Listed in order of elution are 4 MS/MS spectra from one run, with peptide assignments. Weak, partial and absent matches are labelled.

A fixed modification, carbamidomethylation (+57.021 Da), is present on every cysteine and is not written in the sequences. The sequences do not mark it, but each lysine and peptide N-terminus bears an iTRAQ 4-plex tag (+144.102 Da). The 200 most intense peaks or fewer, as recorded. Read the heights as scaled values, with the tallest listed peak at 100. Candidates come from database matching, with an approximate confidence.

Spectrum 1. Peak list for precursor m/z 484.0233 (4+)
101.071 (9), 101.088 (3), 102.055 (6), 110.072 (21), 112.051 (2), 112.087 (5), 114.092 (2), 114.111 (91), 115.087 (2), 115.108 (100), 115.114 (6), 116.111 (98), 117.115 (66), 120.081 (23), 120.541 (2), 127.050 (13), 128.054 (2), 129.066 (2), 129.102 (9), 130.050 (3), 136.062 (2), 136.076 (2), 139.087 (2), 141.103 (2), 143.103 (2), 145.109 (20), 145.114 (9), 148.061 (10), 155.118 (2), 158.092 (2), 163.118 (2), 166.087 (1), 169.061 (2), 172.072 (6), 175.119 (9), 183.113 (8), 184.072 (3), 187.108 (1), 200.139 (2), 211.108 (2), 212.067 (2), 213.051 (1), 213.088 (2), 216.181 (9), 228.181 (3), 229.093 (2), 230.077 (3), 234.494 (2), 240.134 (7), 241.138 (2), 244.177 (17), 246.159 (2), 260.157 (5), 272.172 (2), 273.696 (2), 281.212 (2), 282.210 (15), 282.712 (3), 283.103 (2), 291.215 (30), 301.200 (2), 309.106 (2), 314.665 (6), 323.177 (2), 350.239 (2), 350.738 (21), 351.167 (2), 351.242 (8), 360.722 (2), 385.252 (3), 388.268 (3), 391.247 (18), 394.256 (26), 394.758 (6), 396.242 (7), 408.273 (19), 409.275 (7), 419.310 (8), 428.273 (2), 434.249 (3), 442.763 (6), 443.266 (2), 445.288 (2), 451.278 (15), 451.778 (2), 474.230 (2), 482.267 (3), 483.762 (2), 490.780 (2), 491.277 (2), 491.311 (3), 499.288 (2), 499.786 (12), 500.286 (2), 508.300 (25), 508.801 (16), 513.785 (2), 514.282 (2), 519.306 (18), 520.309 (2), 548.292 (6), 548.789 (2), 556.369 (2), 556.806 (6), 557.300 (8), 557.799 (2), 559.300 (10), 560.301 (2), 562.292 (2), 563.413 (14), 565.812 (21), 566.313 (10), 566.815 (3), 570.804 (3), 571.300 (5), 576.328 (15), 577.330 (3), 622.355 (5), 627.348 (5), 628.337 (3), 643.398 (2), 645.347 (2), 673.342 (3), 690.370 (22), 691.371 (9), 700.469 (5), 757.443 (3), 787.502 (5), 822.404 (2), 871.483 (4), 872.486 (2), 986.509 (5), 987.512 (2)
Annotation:
101.07,immonium Q
110.07,immonium H
114.11,tag reporter
115.11,tag reporter
115.11,tag reporter
116.11,tag reporter
117.12,tag reporter
120.08,immonium F
145.11,tag ion
172.07,internal-GN
216.18,a1
229.09,internal-NN
230.08,internal-DN
244.18,b1
273.70,y2-NH3++
282.21,y2++
282.71,y2++ isotope
291.22,y1
350.74,y3++
351.24,y3++ isotope
385.25,y4-H2O++
391.25,b2
394.26,y4++
394.76,y4++ isotope
442.76,y5-NH3++
443.27,y5-NH3++ isotope
451.28,y5++
451.78,y5++ isotope
491.31,a3
499.79,y6-NH3++
500.29,y6-NH3++ isotope
508.30,y6++
508.80,y6++ isotope
519.31,b3
520.31,b3 isotope
548.29,b12+++
556.81,y7-H2O++
557.30,y7-NH3++
557.80,y7-NH3++ isotope
559.30,b4-NH3
560.30,b4-NH3 isotope
563.41,y2
565.81,y7++
566.31,y7++ isotope
566.82,y7++ 2nd isotope
576.33,b4
577.33,b4 isotope
622.36,y8++
673.34,b5-NH3
690.37,b5
691.37,b5 isotope
700.47,y3
787.50,y4
Match: VFQGNLDNNSHKK - 99%
Modified residues: only the fixed ones
Molecular formula: C76[13C]9H137N24[15N]3O24

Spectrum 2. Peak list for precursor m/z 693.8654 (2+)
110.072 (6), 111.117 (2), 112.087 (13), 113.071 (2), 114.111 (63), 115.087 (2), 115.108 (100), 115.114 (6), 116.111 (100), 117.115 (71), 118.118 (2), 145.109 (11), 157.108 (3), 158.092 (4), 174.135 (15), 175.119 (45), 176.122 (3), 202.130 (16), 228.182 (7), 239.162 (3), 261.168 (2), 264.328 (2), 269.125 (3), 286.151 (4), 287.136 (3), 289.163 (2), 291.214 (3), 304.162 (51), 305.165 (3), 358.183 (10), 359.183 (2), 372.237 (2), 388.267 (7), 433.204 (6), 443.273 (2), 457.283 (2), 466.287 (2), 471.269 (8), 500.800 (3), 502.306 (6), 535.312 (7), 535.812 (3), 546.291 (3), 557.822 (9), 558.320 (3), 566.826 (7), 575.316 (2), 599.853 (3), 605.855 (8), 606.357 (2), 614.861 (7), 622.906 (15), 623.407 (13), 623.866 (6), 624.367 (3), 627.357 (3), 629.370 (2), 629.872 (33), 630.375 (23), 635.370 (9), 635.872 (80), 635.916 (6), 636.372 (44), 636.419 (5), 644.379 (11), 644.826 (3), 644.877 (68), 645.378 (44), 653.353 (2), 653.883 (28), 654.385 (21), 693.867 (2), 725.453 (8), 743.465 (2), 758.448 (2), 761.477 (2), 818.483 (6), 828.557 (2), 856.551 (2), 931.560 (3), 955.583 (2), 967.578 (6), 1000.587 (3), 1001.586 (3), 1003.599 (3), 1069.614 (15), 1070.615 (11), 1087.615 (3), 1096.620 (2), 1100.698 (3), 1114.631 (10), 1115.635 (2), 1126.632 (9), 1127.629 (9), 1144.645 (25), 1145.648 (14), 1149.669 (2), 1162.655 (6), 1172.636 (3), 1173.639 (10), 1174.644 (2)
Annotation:
112.09,immonium R-NH3
114.11,tag reporter
115.11,tag reporter
115.11,tag reporter
116.11,tag reporter
117.12,tag reporter
118.12,tag reporter isotope
145.11,tag ion
157.11,y1-H2O
158.09,y1-NH3
174.14,a1
175.12,y1
176.12,y1 isotope
202.13,b1
261.17,a2
286.15,y2-H2O
287.14,y2-NH3
289.16,b2
304.16,y2
305.17,y2 isotope
358.18,b3-H3PO4
359.18,b3-H3PO4 isotope
372.24,b5-H3PO4++
433.20,y3
457.28,y6-H2O++
466.29,y6++
471.27,b4-H3PO4
500.80,y7-H3PO4++
546.29,y4
557.82,b8-H3PO4++
558.32,b8-H3PO4++ isotope
644.88,precursor-H3PO4++
645.38,precursor-H3PO4++ isotope
693.87,precursor++
743.47,b5-H3PO4
818.48,y5
856.55,b6-H3PO4
931.56,y6
1000.59,y7-H3PO4
1001.59,y7-H3PO4 isotope
1087.62,y8-H3PO4
1114.63,b8-H3PO4
1115.64,b8-H3PO4 isotope
Match: GSS[Phospho]LKIEER - 99%
Modified residues: phosphorylation on S3
Molecular formula: C50[13C]6H100N15[15N]2O21P

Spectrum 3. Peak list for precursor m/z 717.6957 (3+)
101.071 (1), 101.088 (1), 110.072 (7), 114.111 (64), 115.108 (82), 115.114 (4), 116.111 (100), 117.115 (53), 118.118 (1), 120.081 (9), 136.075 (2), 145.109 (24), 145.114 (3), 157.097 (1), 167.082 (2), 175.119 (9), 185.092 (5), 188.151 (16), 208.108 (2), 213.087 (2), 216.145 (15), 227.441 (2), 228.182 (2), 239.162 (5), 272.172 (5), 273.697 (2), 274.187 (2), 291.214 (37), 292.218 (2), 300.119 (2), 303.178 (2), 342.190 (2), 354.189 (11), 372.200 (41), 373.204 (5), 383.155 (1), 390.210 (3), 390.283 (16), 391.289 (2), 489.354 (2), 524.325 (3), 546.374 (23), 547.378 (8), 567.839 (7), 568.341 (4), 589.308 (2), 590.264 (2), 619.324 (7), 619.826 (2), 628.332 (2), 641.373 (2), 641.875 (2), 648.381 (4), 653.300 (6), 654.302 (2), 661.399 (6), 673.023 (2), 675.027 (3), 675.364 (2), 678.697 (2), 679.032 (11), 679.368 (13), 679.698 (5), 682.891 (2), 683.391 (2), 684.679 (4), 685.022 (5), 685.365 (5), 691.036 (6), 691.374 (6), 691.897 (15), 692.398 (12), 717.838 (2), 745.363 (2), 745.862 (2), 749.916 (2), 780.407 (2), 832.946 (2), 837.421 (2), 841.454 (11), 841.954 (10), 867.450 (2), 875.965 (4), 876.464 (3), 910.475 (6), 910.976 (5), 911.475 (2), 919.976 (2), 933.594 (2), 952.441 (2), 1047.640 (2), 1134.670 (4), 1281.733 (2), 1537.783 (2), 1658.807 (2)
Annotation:
114.11,tag reporter
115.11,tag reporter
115.11,tag reporter
116.11,tag reporter
117.12,tag reporter
118.12,tag reporter isotope
120.08,immonium F
145.11,tag ion
157.10,internal-GV
167.08,internal-PS-H2O
185.09,internal-PS
188.15,a1
216.15,b1
274.19,y1-NH3
291.21,y1
292.22,y1 isotope
300.12,internal-PSD
303.18,b2
372.20,b3-H3PO4
373.20,b3-H3PO4 isotope
390.28,y2
391.29,y2 isotope
489.35,y3
524.33,y7++
546.37,y4
547.38,y4 isotope
567.84,y8++
568.34,y8++ isotope
589.31,internal-SNKD
641.37,y9++
641.88,y9++ isotope
661.40,y5
682.89,y10-H2O++
683.39,y10-H2O++ isotope
691.90,y10++
692.40,y10++ isotope
832.95,y13-NH3++
841.45,y13++
841.95,y13++ isotope
875.97,y14-H3PO4++
876.46,y14-H3PO4++ isotope
933.59,y6
1047.64,y7
1134.67,y8
1281.73,y9
Match: ASS[Phospho]PSDTFSNKDGVVK - 75%; else ASSPS[Phospho]DTFSNKDGVVK - 15%; else ASSPSDT[Phospho]FSNKDGVVK - 10%

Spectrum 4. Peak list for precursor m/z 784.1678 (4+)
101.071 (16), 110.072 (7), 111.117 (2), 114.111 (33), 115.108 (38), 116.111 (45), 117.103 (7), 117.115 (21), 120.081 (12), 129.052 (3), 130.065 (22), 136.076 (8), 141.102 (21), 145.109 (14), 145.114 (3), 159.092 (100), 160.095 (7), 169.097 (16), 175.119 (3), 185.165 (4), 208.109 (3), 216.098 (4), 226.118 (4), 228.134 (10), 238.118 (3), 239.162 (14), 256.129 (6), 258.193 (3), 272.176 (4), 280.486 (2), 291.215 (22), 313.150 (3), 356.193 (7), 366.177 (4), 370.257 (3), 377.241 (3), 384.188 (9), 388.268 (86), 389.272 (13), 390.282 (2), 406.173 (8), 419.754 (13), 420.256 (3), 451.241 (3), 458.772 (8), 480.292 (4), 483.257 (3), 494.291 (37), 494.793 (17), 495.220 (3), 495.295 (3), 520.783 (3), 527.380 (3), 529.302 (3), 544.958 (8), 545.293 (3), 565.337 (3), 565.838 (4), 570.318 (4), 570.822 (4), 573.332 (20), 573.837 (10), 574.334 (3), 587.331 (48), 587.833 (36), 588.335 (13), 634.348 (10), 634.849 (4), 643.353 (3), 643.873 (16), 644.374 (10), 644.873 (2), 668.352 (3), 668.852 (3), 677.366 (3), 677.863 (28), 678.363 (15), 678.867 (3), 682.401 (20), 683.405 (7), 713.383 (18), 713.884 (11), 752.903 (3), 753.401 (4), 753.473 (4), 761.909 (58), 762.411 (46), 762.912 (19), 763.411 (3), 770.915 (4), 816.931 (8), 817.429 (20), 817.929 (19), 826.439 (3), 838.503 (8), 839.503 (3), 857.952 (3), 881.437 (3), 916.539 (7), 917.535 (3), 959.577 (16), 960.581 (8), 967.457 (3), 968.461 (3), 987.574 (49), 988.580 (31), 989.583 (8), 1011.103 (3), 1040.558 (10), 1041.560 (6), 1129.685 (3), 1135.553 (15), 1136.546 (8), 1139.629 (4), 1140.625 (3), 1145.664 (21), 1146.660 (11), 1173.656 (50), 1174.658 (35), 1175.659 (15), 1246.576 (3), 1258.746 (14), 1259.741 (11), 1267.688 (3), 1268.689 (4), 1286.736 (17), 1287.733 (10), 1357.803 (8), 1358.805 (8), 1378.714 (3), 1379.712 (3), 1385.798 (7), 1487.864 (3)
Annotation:
101.07,immonium Q
114.11,tag reporter
115.11,tag reporter
116.11,tag reporter
117.10,tag reporter
117.12,tag reporter
136.08,immonium Y
141.10,internal-PA-CO
145.11,tag ion
159.09,immonium W
160.10,immonium W isotope
169.10,internal-PA
216.10,internal-ASG
226.12,internal-QP
228.13,internal-VQ
238.12,internal-PAS-H2O
256.13,internal-PAS
258.19,b1
291.22,y1
313.15,internal-PASG
370.26,y2-H2O
377.24,b5++
384.19,internal-QPAS
388.27,y2
389.27,y2 isotope
419.75,y7-H3PO4++
420.26,y7-H3PO4++ isotope
458.77,b6++
483.26,internal-PASGAV
494.29,b7++
494.79,b7++ isotope
495.30,b7++ 2nd isotope
520.78,y9-H3PO4++
527.38,b3
570.32,y10-H3PO4++
570.82,y10-H3PO4++ isotope
587.33,b8++
587.83,b8++ isotope
588.34,b8++ 2nd isotope
634.35,y12-H3PO4++
634.85,y12-H3PO4++ isotope
643.87,b9++
644.37,b9++ isotope
644.87,b9++ 2nd isotope
677.86,y13-H3PO4++
678.36,y13-H3PO4++ isotope
678.87,y13-H3PO4++ 2nd isotope
682.40,y6-H3PO4
683.41,y6-H3PO4 isotope
713.38,y14-H3PO4++
713.88,y14-H3PO4++ isotope
753.47,b5
761.91,y15-H3PO4++
762.41,y15-H3PO4++ isotope
762.91,y15-H3PO4++ 2nd isotope
763.41,y15-H3PO4++ 3rd isotope
838.50,y7-H3PO4
839.50,y7-H3PO4 isotope
916.54,b6
917.54,b6 isotope
959.58,a7
960.58,a7 isotope
987.57,b7
988.58,b7 isotope
989.58,b7 2nd isotope
1040.56,y9-H3PO4
1041.56,y9-H3PO4 isotope
1139.63,y10-H3PO4
1140.63,y10-H3PO4 isotope
1145.66,a8
1146.66,a8 isotope
1173.66,b8
1174.66,b8 isotope
1175.66,b8 2nd isotope
1258.75,a9
1259.74,a9 isotope
1267.69,y12-H3PO4
1268.69,y12-H3PO4 isotope
1286.74,b9
1287.73,b9 isotope
1357.80,a10
1358.81,a10 isotope
1385.80,b10
Match: LIRPEYAWIVQPASGAVSDRPGAS[Phospho]PK - 99%
Modified residues: phosphorylation on S24
Molecular formula: C133[13C]6H222N37[15N]2O41P

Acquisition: Organism of origin: Mus musculus. Sample conditions: material: primary astrocytes; extract: singly phosphorylated peptides; fraction: 2. Digest: trypsin. The experiment used Q Exactive as its mass spectrometer.